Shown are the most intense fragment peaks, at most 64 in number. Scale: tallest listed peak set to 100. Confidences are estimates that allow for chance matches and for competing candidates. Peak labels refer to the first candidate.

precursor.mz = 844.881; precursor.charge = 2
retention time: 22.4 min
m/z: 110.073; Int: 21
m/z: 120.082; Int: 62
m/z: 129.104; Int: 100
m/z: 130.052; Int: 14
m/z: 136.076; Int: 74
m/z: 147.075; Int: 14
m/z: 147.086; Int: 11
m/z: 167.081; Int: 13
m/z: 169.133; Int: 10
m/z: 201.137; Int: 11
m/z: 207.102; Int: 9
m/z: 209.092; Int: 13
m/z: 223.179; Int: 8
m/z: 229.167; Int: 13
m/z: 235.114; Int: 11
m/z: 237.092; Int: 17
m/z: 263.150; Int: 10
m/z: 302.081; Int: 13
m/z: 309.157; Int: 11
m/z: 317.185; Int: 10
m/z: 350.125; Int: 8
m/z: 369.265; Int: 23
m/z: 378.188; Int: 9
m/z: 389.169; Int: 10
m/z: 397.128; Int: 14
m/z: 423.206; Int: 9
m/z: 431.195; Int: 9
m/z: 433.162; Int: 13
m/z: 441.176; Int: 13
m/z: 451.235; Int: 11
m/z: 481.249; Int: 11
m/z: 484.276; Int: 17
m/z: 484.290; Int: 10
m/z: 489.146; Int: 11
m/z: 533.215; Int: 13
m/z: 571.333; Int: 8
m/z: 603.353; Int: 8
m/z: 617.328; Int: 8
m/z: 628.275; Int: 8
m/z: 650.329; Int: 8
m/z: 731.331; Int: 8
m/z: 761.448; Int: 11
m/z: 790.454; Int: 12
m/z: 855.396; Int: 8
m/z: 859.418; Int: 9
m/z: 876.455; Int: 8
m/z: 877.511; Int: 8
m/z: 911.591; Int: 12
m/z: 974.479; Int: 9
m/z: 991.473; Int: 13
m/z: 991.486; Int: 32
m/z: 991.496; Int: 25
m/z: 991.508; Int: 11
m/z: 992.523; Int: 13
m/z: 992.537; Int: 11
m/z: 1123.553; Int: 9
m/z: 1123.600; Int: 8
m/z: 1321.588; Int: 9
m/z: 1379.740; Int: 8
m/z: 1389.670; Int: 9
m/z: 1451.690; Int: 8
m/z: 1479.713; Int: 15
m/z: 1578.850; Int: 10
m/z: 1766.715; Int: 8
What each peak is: 147.08 y1, 369.27 b3, 603.35 b5, 876.46 b7, 991.50 b8, 130.05 y1-NH3, 533.22 y5-H2O, 859.42 b7-NH3, 974.48 b8-NH3, 120.08 imm. F
Plausible peptides:
- LVRSFWSDM[Oxidation]MDSAQ [uncertain]
- LVRSFWSDMM[Oxidation]DSAQ [uncertain]
These differ only in where the modification sits.
Protein match: Transmembrane protein 59 (TMEM59, Q9BXS4)

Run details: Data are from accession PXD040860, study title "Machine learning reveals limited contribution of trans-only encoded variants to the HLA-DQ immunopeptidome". The sample was sourced from Homo sapiens. Recorded for this sample: run type: fraction series; strain: IHW09004; material: HLA-homozygous B lymphoblastoid cells; medium: RPMI with 15% fetal bovine serum and sodium pyruvate; extract: HLA-DQ-bound peptides (SPVL3 antibody affinity eluate); fraction: RP-HPLC fraction 25. Take into account that no protease digestion was applied to these peptides. Measurements were performed with TripleTOF 5600 as the instrument.